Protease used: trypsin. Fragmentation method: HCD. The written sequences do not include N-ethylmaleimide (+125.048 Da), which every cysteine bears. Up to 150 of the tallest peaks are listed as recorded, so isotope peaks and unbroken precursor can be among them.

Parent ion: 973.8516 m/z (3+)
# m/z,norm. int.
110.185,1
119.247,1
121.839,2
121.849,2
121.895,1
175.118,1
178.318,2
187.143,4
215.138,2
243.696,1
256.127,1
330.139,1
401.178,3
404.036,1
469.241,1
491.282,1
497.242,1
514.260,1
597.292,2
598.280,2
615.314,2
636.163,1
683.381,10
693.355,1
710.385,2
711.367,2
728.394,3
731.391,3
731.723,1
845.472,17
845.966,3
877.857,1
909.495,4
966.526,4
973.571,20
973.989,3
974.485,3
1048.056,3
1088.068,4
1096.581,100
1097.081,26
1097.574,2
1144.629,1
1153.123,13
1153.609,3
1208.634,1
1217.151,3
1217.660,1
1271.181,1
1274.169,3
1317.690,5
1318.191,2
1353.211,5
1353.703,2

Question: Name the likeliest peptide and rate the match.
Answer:
- TIASNQLPYNQPQVPSSIPRPANTGLR	confident, 99%

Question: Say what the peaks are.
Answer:
m/z 175.118: y1
m/z 491.282: y9^2+
m/z 683.381: y13^2+
m/z 845.472: y16^2+
m/z 909.495: y17^2+
m/z 966.526: y18^2+
m/z 1048.056: y19^2+
m/z 1153.123: y21^2+
m/z 1217.151: y22^2+
m/z 1274.169: y23^2+
m/z 1317.690: y24^2+
m/z 1353.211: y25^2+
m/z 215.138: b2
m/z 615.314: b6
m/z 728.394: b7
m/z 1096.581: b20^2+
m/z 1144.629: y21-NH3^2+
m/z 1208.634: y22-NH3^2+
m/z 469.241: b5-H2O
m/z 597.292: b6-H2O
m/z 598.280: b6-NH3
m/z 710.385: b7-H2O
m/z 711.367: b7-NH3
m/z 1088.068: b20-NH3^2+
m/z 187.143: a2
m/z 330.139: int(SNQ)
m/z 401.178: int(ASNQ)
m/z 1097.081: b20^2+ iso1
m/z 1097.574: b20^2+ iso2
m/z 1217.660: y22^2+ iso1
m/z 1318.191: y24^2+ iso1
m/z 1353.703: y25^2+ iso1

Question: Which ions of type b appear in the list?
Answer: b2, b6, b7 and b20.

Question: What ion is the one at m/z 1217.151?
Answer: The m/z 1217.151 peak is y22^2+, meaning the last 22 residues (QLPYNQPQVPSSIPRPANTGLR), charge 2+.

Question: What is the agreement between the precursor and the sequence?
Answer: The theoretical m/z is 973.8527, which gives an error of -1.1 ppm.